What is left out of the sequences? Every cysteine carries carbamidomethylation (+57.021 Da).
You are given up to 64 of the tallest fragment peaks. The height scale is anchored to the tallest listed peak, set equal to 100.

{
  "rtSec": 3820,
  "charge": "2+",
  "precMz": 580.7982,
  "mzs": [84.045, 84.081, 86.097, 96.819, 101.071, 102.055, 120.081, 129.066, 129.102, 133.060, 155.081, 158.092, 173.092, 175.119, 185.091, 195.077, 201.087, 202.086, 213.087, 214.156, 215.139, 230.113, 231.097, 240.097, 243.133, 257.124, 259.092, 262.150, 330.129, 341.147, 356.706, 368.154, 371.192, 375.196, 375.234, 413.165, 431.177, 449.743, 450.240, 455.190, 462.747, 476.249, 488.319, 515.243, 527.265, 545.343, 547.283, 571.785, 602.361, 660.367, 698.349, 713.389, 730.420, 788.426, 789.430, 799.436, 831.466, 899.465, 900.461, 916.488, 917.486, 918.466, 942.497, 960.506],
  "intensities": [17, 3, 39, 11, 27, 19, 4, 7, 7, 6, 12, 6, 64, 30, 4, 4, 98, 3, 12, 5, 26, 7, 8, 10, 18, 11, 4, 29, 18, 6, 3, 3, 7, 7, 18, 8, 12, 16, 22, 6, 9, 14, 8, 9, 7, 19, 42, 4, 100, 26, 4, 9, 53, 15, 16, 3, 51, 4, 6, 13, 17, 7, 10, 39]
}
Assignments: 175.119 y1 +R, 262.150 y2 +S, 375.234 y3 +I, 488.319 y4 +L, 545.343 y5 +G, 602.361 y6 +G, 730.420 y7 +Q, 831.466 y8 +T, 960.506 y9 +Q[+0.9840], 201.087 b2 +AE, 330.129 b3 +Q[+0.9840], 431.177 b4 +T, 158.092 y1-NH3, 713.389 y7-NH3, 356.706 y7-H2O^2+, 942.497 y9-H2O, 413.165 b4-H2O, 173.092 a2, 213.087 Q[+0.9840]T-H2O internal, 230.113 TQ internal, 231.097 Q[+0.9840]T internal, 259.092 EQ[+0.9840] internal, 84.045 Imm-E-H2O, 86.097 Imm-L/I, 101.071 Imm-Q, 102.055 Imm-E
Interpretation: AEQ[+0.9840]TQGGLISR
Estimated confidence: 0.99
Modifications: deamidation on Q3; Formula: C47H81N15O19

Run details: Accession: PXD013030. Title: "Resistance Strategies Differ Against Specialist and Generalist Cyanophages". The sample: organism: Synechococcus; treatment: uninfected. Enzymatic digestion was performed using trypsin. Fragmentation by HCD; spectra measured on Q Exactive.